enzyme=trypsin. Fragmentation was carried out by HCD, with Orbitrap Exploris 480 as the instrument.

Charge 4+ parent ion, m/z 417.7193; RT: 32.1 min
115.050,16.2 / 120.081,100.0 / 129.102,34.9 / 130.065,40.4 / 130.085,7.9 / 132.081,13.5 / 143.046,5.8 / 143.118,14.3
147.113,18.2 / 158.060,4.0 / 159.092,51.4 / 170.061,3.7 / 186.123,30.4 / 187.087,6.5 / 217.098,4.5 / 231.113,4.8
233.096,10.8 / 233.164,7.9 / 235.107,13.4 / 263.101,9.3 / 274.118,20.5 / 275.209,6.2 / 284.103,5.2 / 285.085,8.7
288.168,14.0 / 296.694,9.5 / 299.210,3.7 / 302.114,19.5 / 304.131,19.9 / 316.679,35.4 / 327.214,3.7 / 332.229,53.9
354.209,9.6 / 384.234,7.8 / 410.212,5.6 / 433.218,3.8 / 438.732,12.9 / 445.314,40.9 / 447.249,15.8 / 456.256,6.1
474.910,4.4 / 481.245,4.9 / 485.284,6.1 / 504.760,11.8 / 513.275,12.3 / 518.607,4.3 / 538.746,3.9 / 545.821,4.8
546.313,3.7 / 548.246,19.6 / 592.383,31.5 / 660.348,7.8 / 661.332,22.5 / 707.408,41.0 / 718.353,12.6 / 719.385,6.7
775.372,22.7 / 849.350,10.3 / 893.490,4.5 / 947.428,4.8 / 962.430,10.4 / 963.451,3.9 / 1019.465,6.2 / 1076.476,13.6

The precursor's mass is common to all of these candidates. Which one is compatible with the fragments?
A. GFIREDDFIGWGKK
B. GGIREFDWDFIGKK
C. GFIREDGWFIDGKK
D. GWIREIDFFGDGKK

B, peptide GGIREFDWDFIGKK.

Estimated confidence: secure, 99%
Peak identities:
immonium F: 120.08
y3: 332.23
immonium W: 159.09
y6: 707.41
y4: 445.31
y1-H2O: 129.10
y5: 592.38
int GK: 186.12
b7: 775.37
int DW-CO: 274.12
int REFD: 548.25
int DW: 302.11
y1: 147.11
b2: 115.05
y7^2: 447.25
b9: 1076.48
int FD-CO: 235.11
y7-NH3^2: 438.73
b5: 513.28
y8^2: 504.76
y6^2: 354.21
y5^2: 296.69
int FD: 263.10
y1-NH3: 130.09
b6: 660.35
b4: 384.23
y2: 275.21
int GIRE: 456.26
a5: 485.28
y7: 893.49
y12^3: 518.61
b9^2: 538.75
int REF: 433.22
int GIR: 327.21
int IGK: 299.21